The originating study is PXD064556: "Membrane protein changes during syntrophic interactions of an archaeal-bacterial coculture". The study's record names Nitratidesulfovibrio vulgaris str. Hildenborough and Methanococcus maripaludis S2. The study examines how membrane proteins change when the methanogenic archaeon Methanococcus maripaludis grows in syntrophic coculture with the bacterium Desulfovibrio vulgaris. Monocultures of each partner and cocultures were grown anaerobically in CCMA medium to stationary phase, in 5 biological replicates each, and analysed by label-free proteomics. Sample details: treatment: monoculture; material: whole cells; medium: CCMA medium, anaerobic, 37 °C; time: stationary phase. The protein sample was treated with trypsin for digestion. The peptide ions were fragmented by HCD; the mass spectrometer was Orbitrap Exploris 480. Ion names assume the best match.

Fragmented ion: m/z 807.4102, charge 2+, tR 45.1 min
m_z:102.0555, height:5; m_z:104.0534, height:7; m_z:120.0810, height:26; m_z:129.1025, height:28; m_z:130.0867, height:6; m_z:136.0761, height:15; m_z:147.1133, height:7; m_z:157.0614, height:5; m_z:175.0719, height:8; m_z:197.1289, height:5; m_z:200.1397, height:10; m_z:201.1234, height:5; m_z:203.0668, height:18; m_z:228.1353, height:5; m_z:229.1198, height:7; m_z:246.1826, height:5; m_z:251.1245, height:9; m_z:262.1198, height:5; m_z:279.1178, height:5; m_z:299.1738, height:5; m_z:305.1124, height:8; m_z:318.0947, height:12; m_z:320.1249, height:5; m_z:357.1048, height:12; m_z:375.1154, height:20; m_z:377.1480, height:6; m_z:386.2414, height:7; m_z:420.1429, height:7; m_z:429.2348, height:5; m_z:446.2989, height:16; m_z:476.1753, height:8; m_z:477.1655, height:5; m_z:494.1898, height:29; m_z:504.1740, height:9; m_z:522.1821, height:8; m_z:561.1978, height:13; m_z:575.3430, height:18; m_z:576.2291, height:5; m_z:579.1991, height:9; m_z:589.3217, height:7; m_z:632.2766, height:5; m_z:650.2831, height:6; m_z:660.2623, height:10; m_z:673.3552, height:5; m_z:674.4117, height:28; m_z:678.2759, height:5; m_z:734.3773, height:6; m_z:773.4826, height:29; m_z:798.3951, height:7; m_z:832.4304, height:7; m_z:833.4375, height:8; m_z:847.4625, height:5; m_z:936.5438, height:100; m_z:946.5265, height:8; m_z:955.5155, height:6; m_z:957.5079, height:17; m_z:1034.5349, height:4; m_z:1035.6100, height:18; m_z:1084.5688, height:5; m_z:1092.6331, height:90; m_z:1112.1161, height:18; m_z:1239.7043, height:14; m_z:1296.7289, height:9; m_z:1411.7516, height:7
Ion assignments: 147.1133 = y1, 246.1826 = y2, 446.2989 = y4, 575.3430 = y5, 674.4117 = y6, 773.4826 = y7, 936.5438 = y8, 1035.6100 = y9, 1092.6331 = y10, 1239.7043 = y11, 1296.7289 = y12, 1411.7516 = y13, 203.0668 = b2, 318.0947 = b3, 375.1154 = b4, 522.1821 = b5, 678.2759 = b7, 129.1025 = y1-H2O, 130.0867 = y1-NH3, 357.1048 = b4-H2O, 504.1740 = b5-H2O, 561.1978 = b6-H2O, 660.2623 = b7-H2O, 175.0719 = a2, 494.1898 = a5, 650.2831 = a7, 201.1234 = int(SL), 229.1198 = int(VE), 262.1198 = int(GFG), 320.1249 = int(DGF), 377.1480 = int(DGFG), 429.2348 = int(VESL), 102.0555 = immonium E, 120.0810 = immonium F, 136.0761 = immonium Y
Proposed peptide: SDDGFGVYVVESLVK
Probability: 0.99
Modifications: none | Elemental formula: C73H112N16O25 | Explained intensity: 74% | Organism: Methanococcus maripaludis | Observed mass: 1612.806 Da | Order not shown by the fragments: S1-D2, S12-L13